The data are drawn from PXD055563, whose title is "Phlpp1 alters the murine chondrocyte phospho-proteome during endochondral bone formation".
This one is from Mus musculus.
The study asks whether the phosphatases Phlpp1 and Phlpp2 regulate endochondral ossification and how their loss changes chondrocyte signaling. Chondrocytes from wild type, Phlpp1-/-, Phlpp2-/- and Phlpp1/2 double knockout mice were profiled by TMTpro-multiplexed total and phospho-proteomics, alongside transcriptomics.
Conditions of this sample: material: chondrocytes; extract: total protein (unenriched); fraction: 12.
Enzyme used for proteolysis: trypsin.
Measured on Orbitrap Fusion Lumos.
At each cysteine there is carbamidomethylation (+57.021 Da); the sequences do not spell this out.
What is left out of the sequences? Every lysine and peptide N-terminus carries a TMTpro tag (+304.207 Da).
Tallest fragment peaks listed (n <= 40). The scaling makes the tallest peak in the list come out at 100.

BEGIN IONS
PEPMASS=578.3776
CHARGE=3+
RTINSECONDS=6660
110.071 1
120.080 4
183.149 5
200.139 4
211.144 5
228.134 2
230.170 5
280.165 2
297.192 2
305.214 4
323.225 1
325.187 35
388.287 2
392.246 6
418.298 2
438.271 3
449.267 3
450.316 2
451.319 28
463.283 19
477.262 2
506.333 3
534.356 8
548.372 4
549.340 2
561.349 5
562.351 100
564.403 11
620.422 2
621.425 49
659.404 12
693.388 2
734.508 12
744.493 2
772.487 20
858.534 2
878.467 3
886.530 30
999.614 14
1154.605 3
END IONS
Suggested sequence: SAVPLNLIGLK
Assignment confidence: very strong, 99%
Elemental formula: C68[13C]14H143N15[15N]4O20
Calculated mass: 1732.1108 Da
Protein: Phosphoserine aminotransferase (Psat1, Q99K85)
Fragment annotation:
562.351 → b3
621.425 → y3
325.187 → PLN internal
886.530 → b6
451.319 → y1
772.487 → b5
463.283 → b2
999.614 → b7
734.508 → y4
659.404 → b4
564.403 → y2
534.356 → a3
392.246 → b1
211.144 → PL internal
183.149 → PL-CO internal
305.214 → whole tag
200.139 → LN-CO internal
438.271 → PLNL internal
228.134 → LN internal
858.534 → a6
744.493 → a5